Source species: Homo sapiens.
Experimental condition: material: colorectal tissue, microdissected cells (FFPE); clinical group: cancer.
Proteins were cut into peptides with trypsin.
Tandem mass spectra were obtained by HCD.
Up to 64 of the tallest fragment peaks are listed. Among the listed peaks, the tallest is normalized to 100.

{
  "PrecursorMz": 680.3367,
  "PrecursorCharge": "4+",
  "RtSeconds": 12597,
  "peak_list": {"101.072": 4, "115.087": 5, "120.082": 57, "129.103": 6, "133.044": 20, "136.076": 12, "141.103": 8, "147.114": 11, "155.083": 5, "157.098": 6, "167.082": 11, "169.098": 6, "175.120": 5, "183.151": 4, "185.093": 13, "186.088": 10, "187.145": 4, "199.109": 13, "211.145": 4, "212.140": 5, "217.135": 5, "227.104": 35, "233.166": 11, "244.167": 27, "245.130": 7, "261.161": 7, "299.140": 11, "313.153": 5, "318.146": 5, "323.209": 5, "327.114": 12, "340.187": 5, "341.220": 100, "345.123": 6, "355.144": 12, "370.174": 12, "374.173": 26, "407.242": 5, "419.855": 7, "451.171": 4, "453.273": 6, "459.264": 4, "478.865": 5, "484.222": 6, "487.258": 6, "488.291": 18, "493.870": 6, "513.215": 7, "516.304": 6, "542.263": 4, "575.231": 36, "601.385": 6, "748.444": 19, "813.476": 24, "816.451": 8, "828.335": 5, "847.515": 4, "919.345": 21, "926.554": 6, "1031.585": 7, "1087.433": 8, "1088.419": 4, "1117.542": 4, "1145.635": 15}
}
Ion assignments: 120.082 (imm F), 129.103 (y1-H2O), 133.044 (imm C(cam)), 136.076 (imm Y), 141.103 (int. PA-CO), 147.114 (y1), 155.083 (int. GP), 157.098 (int. PS-CO), 167.082 (int. PS-H2O), 169.098 (int. PA), 185.093 (int. PS), 199.109 (int. PE-CO), 217.135 (int. FP-CO), 227.104 (int. PE), 233.166 (int. FL-CO), 244.167 (y2), 245.130 (int. FP), 261.161 (int. FL), 318.146 (b3), 323.209 (y3-H2O), 327.114 (int. C[Carbamidomethyl]PS-H2O), 341.220 (y3), 345.123 (int. C[Carbamidomethyl]PS), 355.144 (int. PPC[Carbamidomethyl]), 374.173 (int. PEF), 459.264 (y8-NH3²⁺), 487.258 (int. PEFL), 488.291 (y4), 513.215 (int. PSC[Carbamidomethyl]PA), 516.304 (y9²⁺), 542.263 (int. PAPEF), 575.231 (b5), 601.385 (y5), 748.444 (y6), 816.451 (y15²⁺), 847.515 (y7), 919.345 (b8), 1031.585 (y9), 1087.433 (b10), 1145.635 (y11)
Call: YGPPC[Carbamidomethyl]PSC[Carbamidomethyl]PAPEFLGGPSVFLFPPK, 0.99
Modifications: carbamidomethylation on C5 and carbamidomethylation on C8
Share of listed intensity explained: 79%
Bonds covered: 13 of 24
From protein: Immunoglobulin heavy constant gamma 4 (IGHG4, P01861)
Position in protein: 102-126